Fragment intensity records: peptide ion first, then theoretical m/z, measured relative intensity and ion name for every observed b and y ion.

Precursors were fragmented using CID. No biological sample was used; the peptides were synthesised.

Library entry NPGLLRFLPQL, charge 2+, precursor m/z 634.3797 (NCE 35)
260.160 1 y2+
357.213 59 y3+
382.208 1 b4+
456.277 1 b8++
470.297 3 y4+
495.293 1 b5+
504.803 3 b9++
568.832 28 b10++
577.358 5 y10++
617.366 4 y5+
651.394 3 b6+
773.467 3 y6+
798.462 4 b7+
886.551 4 y7+
911.546 100 b8+
1136.657 1 b10+

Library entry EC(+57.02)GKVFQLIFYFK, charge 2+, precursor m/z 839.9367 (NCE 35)
294.181 17 y2+
415.744 11 y6++
457.245 33 y3+
475.197 6 b4+
538.284 17 b9++
574.265 11 b5+
604.313 61 y4+
666.889 17 y10++
695.400 22 y11++
717.397 28 y5+
721.334 6 b6+
766.884 6 b12++
775.415 61 y12++
958.540 22 y7+
962.476 6 b8+
1075.560 22 b9+
1105.608 100 y8+
1204.677 78 y9+
1222.629 11 b10+
1385.692 11 b11+
1389.793 11 y11+
1532.761 6 b12+

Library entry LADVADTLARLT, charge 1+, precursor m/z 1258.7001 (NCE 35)
460.288 1 y4+
573.372 3 y5+
674.420 64 y6+
686.336 2 b7+
789.446 4 y7+
799.420 2 b8+
860.484 3 y8+
870.457 2 b9+
959.552 100 y9+
1026.558 32 b10+
1074.579 12 y10+
1139.642 21 b11+